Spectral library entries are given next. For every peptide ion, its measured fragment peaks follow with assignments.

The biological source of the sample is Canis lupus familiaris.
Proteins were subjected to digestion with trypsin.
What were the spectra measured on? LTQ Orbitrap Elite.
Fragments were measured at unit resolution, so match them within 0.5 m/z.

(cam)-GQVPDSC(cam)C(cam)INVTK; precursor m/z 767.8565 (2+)
1292.60/39 y11
1287.57/48 b11
1251.63/31
1250.58/41
1194.54/312 y10 iso1
1193.50/999 y10
1120.40/20
1074.33/22 b9
982.51/21
981.59/38
963.36/28 y8-H2O
946.59/24
933.59/23
912.56/20
894.43/21 y7
795.21/26
756.62/39
751.54/20
750.37/75
749.55/84
745.31/29
740.36/20
733.76/34
732.62/176
728.86/20
717.74/27
715.32/25
712.85/25
711.04/24 y12++
704.82/20
695.82/40
660.65/23
646.90/87 y11++
625.73/136
597.38/59 y10++
518.15/27
342.10/140 b3
325.16/20 b3-NH3
314.16/21 a3
243.07/139 b2
Match confidence: high